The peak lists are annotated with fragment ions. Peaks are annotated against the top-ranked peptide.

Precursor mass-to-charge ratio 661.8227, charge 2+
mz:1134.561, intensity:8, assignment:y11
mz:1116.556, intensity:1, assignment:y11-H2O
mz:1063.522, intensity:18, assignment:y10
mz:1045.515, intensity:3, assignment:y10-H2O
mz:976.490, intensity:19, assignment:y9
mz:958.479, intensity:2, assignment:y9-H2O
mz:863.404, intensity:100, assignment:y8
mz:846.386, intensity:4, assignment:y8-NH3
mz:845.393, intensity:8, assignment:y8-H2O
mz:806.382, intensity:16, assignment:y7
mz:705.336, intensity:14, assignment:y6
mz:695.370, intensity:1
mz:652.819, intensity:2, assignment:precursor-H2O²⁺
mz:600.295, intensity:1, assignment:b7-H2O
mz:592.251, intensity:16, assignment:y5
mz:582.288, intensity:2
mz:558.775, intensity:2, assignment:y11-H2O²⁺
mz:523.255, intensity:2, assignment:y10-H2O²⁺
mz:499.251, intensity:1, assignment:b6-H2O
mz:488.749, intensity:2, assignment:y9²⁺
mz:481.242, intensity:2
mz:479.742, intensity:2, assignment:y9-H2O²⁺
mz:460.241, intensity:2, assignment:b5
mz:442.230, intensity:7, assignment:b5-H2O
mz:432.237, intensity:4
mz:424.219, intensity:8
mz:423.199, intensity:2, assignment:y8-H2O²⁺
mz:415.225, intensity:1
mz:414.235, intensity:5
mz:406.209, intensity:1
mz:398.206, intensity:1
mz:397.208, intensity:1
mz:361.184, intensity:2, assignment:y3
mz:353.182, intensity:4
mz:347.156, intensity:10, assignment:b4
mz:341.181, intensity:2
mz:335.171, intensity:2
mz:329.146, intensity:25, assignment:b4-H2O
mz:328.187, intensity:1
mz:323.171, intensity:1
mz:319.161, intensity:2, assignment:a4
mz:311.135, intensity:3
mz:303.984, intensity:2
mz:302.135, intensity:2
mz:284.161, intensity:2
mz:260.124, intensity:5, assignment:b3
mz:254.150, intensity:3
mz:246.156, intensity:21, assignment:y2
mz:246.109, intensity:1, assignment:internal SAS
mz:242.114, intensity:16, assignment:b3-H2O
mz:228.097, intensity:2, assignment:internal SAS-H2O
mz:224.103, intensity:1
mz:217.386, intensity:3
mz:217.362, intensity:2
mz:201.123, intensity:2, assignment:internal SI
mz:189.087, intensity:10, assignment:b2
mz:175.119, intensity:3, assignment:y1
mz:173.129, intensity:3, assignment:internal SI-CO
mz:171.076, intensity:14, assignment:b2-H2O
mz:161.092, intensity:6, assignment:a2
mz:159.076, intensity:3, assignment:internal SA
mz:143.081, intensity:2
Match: TSASIGTLC(+57.02)ADAR
Confidence: secure
Lower-ranked matches: none
PTMs: carbamidomethylation on C9
Monoisotopic mass: 1321.6296 Da
Intensity explained: 86%
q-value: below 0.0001
Organism: Bos taurus
Neutral mass: 1321.631 Da

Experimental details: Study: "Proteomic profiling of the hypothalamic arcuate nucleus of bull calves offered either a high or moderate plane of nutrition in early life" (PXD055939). The biological material was derived from Bos taurus. Sample conditions: material: hypothalamic arcuate nucleus. The proteins had been digested by trypsin. Spectra were recorded on Q Exactive HF using HCD fragmentation.